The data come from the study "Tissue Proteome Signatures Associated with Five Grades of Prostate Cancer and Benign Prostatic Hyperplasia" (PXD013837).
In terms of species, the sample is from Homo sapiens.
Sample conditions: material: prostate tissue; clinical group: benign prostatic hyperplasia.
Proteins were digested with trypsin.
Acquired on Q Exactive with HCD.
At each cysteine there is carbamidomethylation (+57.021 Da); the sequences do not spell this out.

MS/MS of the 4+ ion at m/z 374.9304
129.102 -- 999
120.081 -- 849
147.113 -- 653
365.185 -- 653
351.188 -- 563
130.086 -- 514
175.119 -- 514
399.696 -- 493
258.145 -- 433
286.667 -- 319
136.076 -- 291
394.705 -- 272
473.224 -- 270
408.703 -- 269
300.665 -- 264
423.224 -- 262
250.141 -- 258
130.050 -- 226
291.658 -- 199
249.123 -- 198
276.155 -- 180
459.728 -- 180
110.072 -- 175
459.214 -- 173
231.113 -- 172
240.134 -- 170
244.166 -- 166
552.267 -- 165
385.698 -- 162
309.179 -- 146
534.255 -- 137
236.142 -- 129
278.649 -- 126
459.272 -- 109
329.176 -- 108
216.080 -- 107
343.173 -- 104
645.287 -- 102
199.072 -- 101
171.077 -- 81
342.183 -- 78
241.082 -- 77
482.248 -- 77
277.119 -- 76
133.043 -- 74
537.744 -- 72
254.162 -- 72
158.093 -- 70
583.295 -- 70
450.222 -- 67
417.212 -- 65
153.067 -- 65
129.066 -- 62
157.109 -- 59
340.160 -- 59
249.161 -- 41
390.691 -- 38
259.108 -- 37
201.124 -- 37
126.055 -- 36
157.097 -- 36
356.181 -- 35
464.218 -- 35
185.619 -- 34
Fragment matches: 129.102 -> y1-H2O | 120.081 -> imm. F | 147.113 -> y1 | 365.185 -> b6^2+ | 130.086 -> y1-NH3 | 399.696 -> b7-H2O^2+ | 258.145 -> y2-H2O | 473.224 -> b8^2+ | 408.703 -> b7^2+ | 300.665 -> b5^2+ | 423.224 -> y3 | 250.141 -> b4^2+ | 291.658 -> b5-H2O^2+ | 249.123 -> internal-EF-CO | 276.155 -> y2 | 552.267 -> y4 | 534.255 -> y4-H2O | 343.173 -> internal-RGE | 482.248 -> b4-NH3 | 277.119 -> internal-EF | 537.744 -> b9^2+ | 583.295 -> b5-NH3 | 157.109 -> b2^2+ | 259.108 -> internal-EF-H2O | 356.181 -> b6-H2O^2+ | 464.218 -> b8-H2O^2+ | 185.619 -> b3^2+
Top candidate: RRGETESEEFEK, confident, 99%
Elemental formula: C61H97N19O25
Theoretical neutral mass: 1495.6903 Da
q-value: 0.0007
From protein: Caldesmon (CALD1, Q05682)
Location: 542-553
Taxon: Homo sapiens
Neutral mass: 1495.692 Da
Order taken from the database: none